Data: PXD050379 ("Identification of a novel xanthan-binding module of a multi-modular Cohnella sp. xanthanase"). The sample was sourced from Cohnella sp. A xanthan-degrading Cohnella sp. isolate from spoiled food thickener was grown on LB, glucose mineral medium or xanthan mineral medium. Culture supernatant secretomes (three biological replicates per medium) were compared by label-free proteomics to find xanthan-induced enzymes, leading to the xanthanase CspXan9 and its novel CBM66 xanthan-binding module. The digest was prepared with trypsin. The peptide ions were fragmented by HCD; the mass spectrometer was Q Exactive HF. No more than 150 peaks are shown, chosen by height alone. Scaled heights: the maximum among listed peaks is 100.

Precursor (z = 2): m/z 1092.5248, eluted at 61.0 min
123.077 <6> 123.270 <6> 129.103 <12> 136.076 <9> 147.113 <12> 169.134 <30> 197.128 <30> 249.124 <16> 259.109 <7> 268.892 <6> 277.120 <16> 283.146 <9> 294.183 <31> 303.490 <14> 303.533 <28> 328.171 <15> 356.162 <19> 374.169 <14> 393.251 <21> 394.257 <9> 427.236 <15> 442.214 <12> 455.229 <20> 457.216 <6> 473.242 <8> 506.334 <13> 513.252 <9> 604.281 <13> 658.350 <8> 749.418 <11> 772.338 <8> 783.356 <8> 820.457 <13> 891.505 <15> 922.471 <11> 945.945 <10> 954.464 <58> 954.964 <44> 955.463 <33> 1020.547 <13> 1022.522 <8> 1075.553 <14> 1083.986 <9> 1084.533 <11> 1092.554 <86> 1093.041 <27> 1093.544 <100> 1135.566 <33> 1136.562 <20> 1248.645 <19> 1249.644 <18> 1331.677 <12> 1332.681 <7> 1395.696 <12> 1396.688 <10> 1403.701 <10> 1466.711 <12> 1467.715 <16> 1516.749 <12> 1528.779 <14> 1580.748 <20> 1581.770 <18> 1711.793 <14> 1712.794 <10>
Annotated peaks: 129.103 y1-18 | 147.113 y1 | 169.134 PV-28 internal | 197.128 PV internal | 249.124 a2 | 259.109 b2-18 | 277.120 b2 | 294.183 y2 | 328.171 PVM internal | 356.162 b3-18 | 374.169 b3 | 393.251 y3 | 394.257 y3 M+1 | 442.214 PVMN internal | 455.229 b4-18 | 473.242 b4 | 506.334 y4 | 513.252 PVMNA internal | 604.281 b5 | 749.418 y6 | 772.338 b7-17 | 820.457 y7 | 891.505 y8 | 922.471 y17-64^2 | 945.945 y17-17^2 | 954.464 y17^2 | 954.964 y17^2 M+1 | 955.463 y17^2 M+2 | 1020.547 y9 | 1135.566 y10 | 1136.562 y10 M+1 | 1248.645 y11 | 1249.644 y11 M+1 | 1331.677 y12-64 | 1332.681 y12-64 M+1 | 1395.696 y12 | 1396.688 y12 M+1 | 1466.711 y13 | 1467.715 y13 M+1 | 1580.748 y14 | 1711.793 y15 | 1712.794 y15 M+1
Putative peptide: EFPVMNAM(+15.99)IDEAANEIVFK - 0.99
PTMs: oxidation on M8; Theoretical neutral mass: 2183.0279 Da; Precursor error: +3.3 ppm; Bond coverage: 16 of 18; Measured neutral mass: 2183.035 Da